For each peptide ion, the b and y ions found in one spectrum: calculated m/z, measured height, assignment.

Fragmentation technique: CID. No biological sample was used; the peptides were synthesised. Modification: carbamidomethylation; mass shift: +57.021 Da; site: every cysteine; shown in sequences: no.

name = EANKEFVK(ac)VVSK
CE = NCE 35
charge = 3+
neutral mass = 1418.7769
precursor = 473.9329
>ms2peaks
147.113,6 y1 / 216.644,8 y4++ / 234.145,37 y2 / 301.697,30 y5++ / 315.130,2 b3 /
333.213,27 y3 / 351.231,40 y6++ / 360.172,1 b6++ / 409.706,5 b7++ / 424.766,12 y7++ /
432.282,46 y4 / 489.287,2 y8++ / 494.759,4 b8++ / 544.293,5 b9++ / 553.334,4 y9++ /
593.827,10 b10++ / 602.387,100 y5 / 610.356,9 y10++ / 637.343,7 b11++ / 701.456,78 y6 /
719.336,3 b6 / 818.404,6 b7
//

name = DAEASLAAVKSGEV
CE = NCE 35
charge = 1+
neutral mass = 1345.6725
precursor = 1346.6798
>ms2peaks
387.151,2 b4 / 519.277,39 y5 / 587.267,4 b6 / 618.346,24 y6 / 658.304,17 b7 /
689.383,24 y7 / 729.341,46 b8 / 760.420,19 y8 / 828.410,44 b9 / 873.504,8 y9 /
956.505,3 b10 / 960.536,10 y10 / 1031.573,24 y11 / 1043.537,74 b11 / 1100.558,16 b12 /
1160.616,8 y12 / 1229.601,100 b13 / 1231.653,53 y13
//

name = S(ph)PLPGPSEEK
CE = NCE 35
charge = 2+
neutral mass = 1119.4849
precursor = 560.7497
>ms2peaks
265.058,4 b2 / 276.155,4 y2 / 372.182,17 y7++ / 378.142,52 b3 / 405.198,1 y3 /
428.724,36 y8++ / 475.195,3 b4 / 477.251,2 y9++ / 532.217,9 b5 / 589.283,3 y5 /
646.304,3 y6 / 743.357,100 y7 / 845.344,2 b8 / 856.441,2 y8 / 974.387,2 b9
//

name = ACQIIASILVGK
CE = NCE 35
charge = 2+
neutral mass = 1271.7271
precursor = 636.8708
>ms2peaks
204.134,22 y2 / 232.075,21 b2 / 303.203,25 y3 / 344.224,1 y7++ / 360.134,34 b3 /
400.766,3 y8++ / 416.287,32 y4 / 457.308,5 y9++ / 473.218,50 b4 / 521.337,13 y10++ /
529.371,21 y5 / 586.302,55 b5 / 601.352,23 y11++ / 616.403,65 y6 / 657.339,26 b6 /
687.440,95 y7 / 744.371,12 b7 / 800.524,100 y8 / 857.455,10 b8 / 913.608,42 y9 /
970.539,18 b9 / 1041.667,59 y10 / 1069.607,36 b10 / 1126.629,4 b11
//

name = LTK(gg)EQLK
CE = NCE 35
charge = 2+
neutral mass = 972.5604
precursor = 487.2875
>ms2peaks
147.113,11 y1 / 215.139,16 b2 / 260.197,13 y2 / 357.693,3 b5++ / 380.222,38 y5++ /
388.255,12 y3 / 414.235,4 b6++ / 430.745,100 y6++ / 457.277,14 b3 / 517.298,29 y4 /
586.320,12 b4 / 714.378,14 b5 / 759.436,58 y5 / 827.462,38 b6 / 860.484,12 y6
//

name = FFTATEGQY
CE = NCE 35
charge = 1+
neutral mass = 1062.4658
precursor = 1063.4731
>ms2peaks
367.161,6 y3 / 396.192,3 b3 / 467.229,3 b4 / 496.204,7 y4 / 568.277,9 b5 /
597.251,28 y5 / 668.289,14 y6 / 697.319,39 b6 / 754.341,14 b7 / 769.336,26 y7 /
882.399,100 b8 / 916.405,1 y8
//

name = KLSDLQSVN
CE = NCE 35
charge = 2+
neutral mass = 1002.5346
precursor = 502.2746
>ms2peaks
232.129,4 y2 / 242.186,3 b2 / 319.161,12 y3 / 329.218,4 b3 / 343.198,3 b6++ /
386.714,3 b7++ / 436.248,9 b8++ / 444.245,15 b4 / 447.220,14 y4 / 557.329,18 b5 /
560.304,3 y5 / 675.331,2 y6 / 685.388,34 b6 / 762.363,5 y7 / 772.420,13 b7 /
871.488,100 b8
//

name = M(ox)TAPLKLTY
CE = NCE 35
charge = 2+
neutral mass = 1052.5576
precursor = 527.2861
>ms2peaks
182.081,18 y1 / 249.090,54 b2 / 283.129,19 y2 / 320.127,20 b3 / 367.726,5 y6++ /
386.225,1 b7++ / 396.213,5 y3 / 403.245,1 y7++ / 436.749,29 b8++ / 637.392,1 y5 /
658.359,3 b6 / 734.445,100 y6 / 771.443,23 b7 / 805.482,25 y7 / 872.491,32 b8 /
906.529,2 y8
//